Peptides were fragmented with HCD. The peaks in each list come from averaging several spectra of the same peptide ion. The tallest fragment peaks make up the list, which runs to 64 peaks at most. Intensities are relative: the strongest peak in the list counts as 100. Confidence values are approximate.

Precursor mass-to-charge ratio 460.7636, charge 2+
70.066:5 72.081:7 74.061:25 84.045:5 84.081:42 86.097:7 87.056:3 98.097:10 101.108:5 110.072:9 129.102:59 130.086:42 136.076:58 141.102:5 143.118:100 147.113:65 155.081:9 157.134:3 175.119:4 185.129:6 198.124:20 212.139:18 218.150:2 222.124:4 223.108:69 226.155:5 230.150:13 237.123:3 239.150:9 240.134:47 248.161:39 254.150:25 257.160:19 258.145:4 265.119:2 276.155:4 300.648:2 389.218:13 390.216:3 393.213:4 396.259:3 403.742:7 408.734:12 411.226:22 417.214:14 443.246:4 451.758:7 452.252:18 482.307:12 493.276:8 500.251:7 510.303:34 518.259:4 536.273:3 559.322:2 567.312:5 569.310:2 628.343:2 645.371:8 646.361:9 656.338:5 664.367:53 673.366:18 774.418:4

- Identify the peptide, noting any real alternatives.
  QKPGVYTK
Estimated confidence: 0.99
Next best: none

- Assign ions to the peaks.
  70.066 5 P immonium
72.081 7 V immonium
74.061 25 T immonium
84.045 5 Q-NH3 immonium
84.081 42 K-NH3 immonium
86.097 7 ?
87.056 3 ?
98.097 10 ?
101.108 5 K immonium
110.072 9 ?
129.102 59 y1-H2O
130.086 42 y1-NH3
136.076 58 Y immonium
141.102 5 ?
143.118 100 ?
147.113 65 y1
155.081 9 PG internal
157.134 3 ?
175.119 4 ?
185.129 6 ?
198.124 20 ?
212.139 18 ?
218.150 2 ?
222.124 4 ?
223.108 69 ?
226.155 5 KP internal
230.150 13 y2-H2O
237.123 3 YT-CO internal
239.150 9 b2-H2O
240.134 47 b2-NH3
248.161 39 y2
254.150 25 PGV internal
257.160 19 b2
258.145 4 ?
265.119 2 YT internal
276.155 4 ?
300.648 2 ?
389.218 13 ?
390.216 3 ?
393.213 4 y3-H2O
396.259 3 ?
403.742 7 ?
408.734 12 ?
411.226 22 ?
417.214 14 PGVY internal
443.246 4 ?
451.758 7 parent-H2O^2+
452.252 18 parent-NH3^2+
482.307 12 a5
493.276 8 b5-NH3
500.251 7 ?
510.303 34 b5
518.259 4 PGVYT internal
536.273 3 ?
559.322 2 ?
567.312 5 y5
569.310 2 ?
628.343 2 ?
645.371 8 a6
646.361 9 y6-H2O
656.338 5 b6-NH3
664.367 53 y6
673.366 18 b6
774.418 4 b7